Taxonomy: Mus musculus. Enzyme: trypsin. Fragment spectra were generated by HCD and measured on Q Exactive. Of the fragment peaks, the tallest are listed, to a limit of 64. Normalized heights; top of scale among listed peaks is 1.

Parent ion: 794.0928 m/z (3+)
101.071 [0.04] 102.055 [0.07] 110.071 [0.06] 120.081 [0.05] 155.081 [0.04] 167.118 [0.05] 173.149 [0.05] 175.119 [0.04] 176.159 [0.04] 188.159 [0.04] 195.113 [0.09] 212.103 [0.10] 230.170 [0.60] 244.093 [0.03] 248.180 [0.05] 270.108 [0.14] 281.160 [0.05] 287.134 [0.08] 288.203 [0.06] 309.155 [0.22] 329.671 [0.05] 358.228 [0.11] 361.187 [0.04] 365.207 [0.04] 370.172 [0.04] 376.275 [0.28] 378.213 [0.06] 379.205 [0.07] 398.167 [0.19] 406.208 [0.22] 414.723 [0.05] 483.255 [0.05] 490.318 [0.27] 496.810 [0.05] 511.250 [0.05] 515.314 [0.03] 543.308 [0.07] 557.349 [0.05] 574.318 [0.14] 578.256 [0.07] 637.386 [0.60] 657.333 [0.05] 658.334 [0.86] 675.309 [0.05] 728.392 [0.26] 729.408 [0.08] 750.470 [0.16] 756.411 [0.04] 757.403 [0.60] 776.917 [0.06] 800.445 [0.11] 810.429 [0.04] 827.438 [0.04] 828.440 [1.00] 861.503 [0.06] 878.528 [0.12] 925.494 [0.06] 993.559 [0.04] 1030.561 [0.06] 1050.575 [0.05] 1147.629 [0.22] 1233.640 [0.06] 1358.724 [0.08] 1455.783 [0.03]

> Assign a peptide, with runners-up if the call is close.
[TMT6plex]-QGQDVAPPPNPGDQIFNK[TMT6plex]
How sure: near certain

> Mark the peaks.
{"101.071": "imm(Q)", "120.081": "imm(F)", "155.081": "int PG", "167.118": "int PP-CO", "195.113": "int PP", "212.103": "int PN", "230.170": "whole tag", "244.093": "int QD", "270.108": "int PGD", "309.155": "int PPN", "358.228": "b1", "376.275": "y1", "398.167": "int PGDQ", "406.208": "int PPPN", "490.318": "y2", "511.250": "int PGDQI", "515.314": "a3", "543.308": "b3", "574.318": "y8++", "578.256": "int PPNPGD", "637.386": "y3", "658.334": "b4", "728.392": "y11++", "729.408": "a5", "750.470": "y4", "757.403": "b5", "776.917": "y12++", "800.445": "a6", "810.429": "b6-H2O", "828.440": "b6", "861.503": "y5-NH3", "878.528": "y5", "925.494": "b7", "993.559": "y6", "1050.575": "y7", "1147.629": "y8", "1233.640": "b10", "1358.724": "y10", "1455.783": "y11"}

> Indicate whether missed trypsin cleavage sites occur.
No missed cleavages.

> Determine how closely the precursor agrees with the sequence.
Taking 794.0936 as the calculated m/z, the error equals -1.0 ppm.

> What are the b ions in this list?
b1, b3, b4, b5, b6, b7 and b10.